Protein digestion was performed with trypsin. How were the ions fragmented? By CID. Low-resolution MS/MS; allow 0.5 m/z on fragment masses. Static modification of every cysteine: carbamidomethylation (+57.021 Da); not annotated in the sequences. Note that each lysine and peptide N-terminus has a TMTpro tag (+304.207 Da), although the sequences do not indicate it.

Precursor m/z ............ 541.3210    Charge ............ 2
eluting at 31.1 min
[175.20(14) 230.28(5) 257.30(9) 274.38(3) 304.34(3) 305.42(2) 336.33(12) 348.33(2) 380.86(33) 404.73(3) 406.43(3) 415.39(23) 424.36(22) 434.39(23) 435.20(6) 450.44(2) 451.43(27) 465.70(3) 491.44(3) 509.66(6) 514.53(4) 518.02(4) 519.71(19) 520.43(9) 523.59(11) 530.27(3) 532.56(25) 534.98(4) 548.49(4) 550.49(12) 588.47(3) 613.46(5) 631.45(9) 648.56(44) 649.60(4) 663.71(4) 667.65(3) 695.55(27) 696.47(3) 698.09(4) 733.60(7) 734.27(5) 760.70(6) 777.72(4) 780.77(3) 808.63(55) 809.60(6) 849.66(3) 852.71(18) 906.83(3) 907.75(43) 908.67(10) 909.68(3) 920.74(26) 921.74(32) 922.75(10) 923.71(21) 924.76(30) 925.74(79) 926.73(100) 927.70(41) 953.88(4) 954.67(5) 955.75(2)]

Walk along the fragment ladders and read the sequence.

Precursor neutral mass is 1080.627 Da (m/z 541.3210, charge state 2+).

In the y series, reading runs from the C-terminus and begins at water plus a proton (19.018):
y1 175.20: +156.18 = R
y2 274.38: +99.18 = V
y 648.56: +374.18 = a stretch of undetermined residues
The last y ion falls 433.07 short of MH+, which corresponds to E with the terminal +304.21

b ions: N-terminus first, starting mass one proton (1.007):
b1 434.39: +433.38 = E with the terminal +304.21
b2 491.44: +57.05 = G
b3 548.49: +57.05 = G
b4 695.55: +147.06 = F
b5 808.63: +113.08 = L/I
b6 907.75: +99.12 = V
From: last b ion; to: whole peptide (MH+ - H2O); difference: 155.87 = R

The match is EGGFIVR (calculated mass 1080.625 Da). Caveat: nothing in these steps tells L from I.

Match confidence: 98%
Ion assignments:
m/z 175.20: y1
m/z 257.30: y2-NH3
m/z 274.38: y2
m/z 406.43: a1
m/z 434.39: b1
m/z 435.20: b1 isotope
m/z 491.44: b2
m/z 520.43: a3
m/z 532.56: precursor-H2O 2+
m/z 548.49: b3
m/z 631.45: y6-NH3
m/z 648.56: y6
m/z 649.60: y6 isotope
m/z 695.55: b4
m/z 696.47: b4 isotope
m/z 808.63: b5
m/z 809.60: b5 isotope
m/z 907.75: b6
m/z 908.67: b6 isotope